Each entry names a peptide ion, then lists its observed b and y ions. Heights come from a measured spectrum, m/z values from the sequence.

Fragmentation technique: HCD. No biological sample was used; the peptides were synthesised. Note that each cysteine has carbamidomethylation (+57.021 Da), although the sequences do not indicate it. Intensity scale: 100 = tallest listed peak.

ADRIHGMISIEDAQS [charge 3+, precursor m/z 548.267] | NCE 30
• (106.050; 13) "y1"
• (187.071; 4) "b2"
• (234.108; 6) "y2"
• (297.161; 2) "b5 2+"
• (325.672; 5) "b6 2+"
• (343.172; 1) "b3"
• (391.192; 12) "b7 2+"
• (447.734; 15) "b8 2+"
• (456.257; 2) "b4"
• (491.250; 38) "b9 2+"
• (547.792; 12) "b10 2+"
• (593.315; 10) "b5"
• (612.314; 23) "b11 2+"
• (650.337; 3) "b6"
• (669.827; 100) "b12 2+"
• (705.346; 15) "b13 2+"
• (769.375; 3) "b14 2+"
• (781.377; 9) "b7"
• (894.461; 11) "b8"
• (981.493; 5) "b9"
• (1094.578; 2) "b10"

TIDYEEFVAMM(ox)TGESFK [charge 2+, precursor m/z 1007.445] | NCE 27
• (147.113; 10) "y1"
• (215.139; 27) "b2"
• (330.166; 44) "b3"
• (381.213; 10) "y3"
• (510.256; 6) "y4"
• (567.277; 6) "y5"
• (668.325; 28) "y6"
• (751.314; 7) "b6"
• (815.360; 27) "y7"
• (898.383; 9) "b7"
• (946.401; 45) "y8"
• (1017.438; 100) "y9"
• (1116.506; 57) "y10"
• (1263.575; 57) "y11"
• (1392.617; 29) "y12"
• (1521.660; 27) "y13"
• (1799.750; 14) "y15"

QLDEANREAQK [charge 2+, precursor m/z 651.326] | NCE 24
• (147.113; 47) "y1"
• (242.150; 40) "b2"
• (275.171; 35) "y2"
• (346.208; 53) "y3"
• (473.241; 55) "y8 2+"
• (530.755; 30) "y9 2+"
• (578.273; 62) "b10 2+"
• (816.432; 38) "y7"
• (945.475; 79) "y8"
• (1027.480; 53) "b9"
• (1060.502; 100) "y9"
• (1155.539; 41) "b10"

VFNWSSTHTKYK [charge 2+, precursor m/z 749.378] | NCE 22
• (147.113; 13) "y1"
• (247.144; 26) "b2"
• (310.176; 23) "y2"
• (361.187; 44) "b3"
• (438.271; 11) "y3"
• (539.319; 11) "y4"
• (547.266; 7) "b4"
• (569.288; 10) "y9 2+"
• (594.793; 5) "b10 2+"
• (626.309; 100) "y10 2+"
• (676.325; 24) "b11 2+"
• (699.844; 41) "y11 2+"
• (777.425; 6) "y6"
• (864.457; 23) "y7"
• (951.489; 58) "y8"
• (959.437; 11) "b8"
• (1060.485; 7) "b9"
• (1137.569; 28) "y9"
• (1188.580; 23) "b10"
• (1251.612; 34) "y10"
• (1351.643; 15) "b11"

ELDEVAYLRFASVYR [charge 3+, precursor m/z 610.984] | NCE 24
• (175.119; 1) "y1"
• (243.134; 7) "b2"
• (262.645; 1) "y4 2+"
• (338.182; 1) "y2"
• (358.161; 1) "b3"
• (371.698; 1) "y6 2+"
• (437.251; 1) "y3"
• (449.748; 7) "y7 2+"
• (487.203; 2) "b4"
• (506.290; 14) "y8 2+"
• (524.283; 10) "y4"
• (545.282; 1) "b9 2+"
• (586.272; 1) "b5"
• (587.822; 35) "y9 2+"
• (595.320; 2) "y5"
• (623.341; 100) "y10 2+"
• (657.309; 1) "b6"
• (672.875; 40) "y11 2+"
• (737.396; 12) "y12 2+"
• (742.388; 2) "y6"
• (794.910; 36) "y13 2+"
• (851.452; 1) "y14 2+"

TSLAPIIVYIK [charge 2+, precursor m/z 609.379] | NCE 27
• (147.113; 3) "y1"
• (189.087; 32) "b2"
• (260.197; 2) "y2"
• (302.171; 59) "b3"
• (373.208; 31) "b4"
• (374.752; 1) "y6 2+"
• (423.278; 64) "y7 2+"
• (458.797; 7) "y8 2+"
• (470.261; 1) "b5"
• (515.339; 1) "y9 2+"
• (522.329; 7) "y4"
• (558.855; 1) "y10 2+"
• (583.345; 1) "b6"
• (635.413; 7) "y5"
• (696.429; 1) "b7"
• (748.497; 3) "y6"
• (795.497; 1) "b8"
• (845.549; 100) "y7"
• (916.587; 30) "y8"
• (958.561; 1) "b9"
• (1029.671; 17) "y9"
• (1116.703; 2) "y10"